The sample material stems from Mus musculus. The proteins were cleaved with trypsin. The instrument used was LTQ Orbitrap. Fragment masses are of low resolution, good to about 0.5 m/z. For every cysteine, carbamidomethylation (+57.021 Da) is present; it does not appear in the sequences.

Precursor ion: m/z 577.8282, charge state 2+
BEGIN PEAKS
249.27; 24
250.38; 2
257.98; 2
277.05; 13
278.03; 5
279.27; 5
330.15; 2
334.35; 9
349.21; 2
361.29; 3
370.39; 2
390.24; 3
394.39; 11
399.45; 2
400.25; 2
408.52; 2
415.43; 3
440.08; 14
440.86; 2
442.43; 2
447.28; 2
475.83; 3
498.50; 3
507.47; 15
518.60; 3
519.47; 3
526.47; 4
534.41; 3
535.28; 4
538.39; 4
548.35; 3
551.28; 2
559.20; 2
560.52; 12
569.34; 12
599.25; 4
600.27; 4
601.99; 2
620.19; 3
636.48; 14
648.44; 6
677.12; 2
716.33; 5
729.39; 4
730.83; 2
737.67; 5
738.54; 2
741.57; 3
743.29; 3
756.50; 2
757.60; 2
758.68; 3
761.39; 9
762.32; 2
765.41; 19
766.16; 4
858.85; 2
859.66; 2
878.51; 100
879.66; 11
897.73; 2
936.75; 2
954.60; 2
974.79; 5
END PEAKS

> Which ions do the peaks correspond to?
{"y3": 394.39, "y4": 507.47, "y5": 636.48, "y6": 765.41, "y7": 878.51, "y7++": 440.08, "b2": 277.05, "b3": 390.24, "b4": 519.47, "b5": 648.44, "b6": 761.39, "a2": 249.27, "b6 iso1": 762.32, "y7 iso1": 879.66}

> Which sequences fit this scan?
YIIEELNVR[+6.0201] (0.99)

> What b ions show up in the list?
b2, b3, b4, b5 and b6.

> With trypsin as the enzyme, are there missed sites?
No.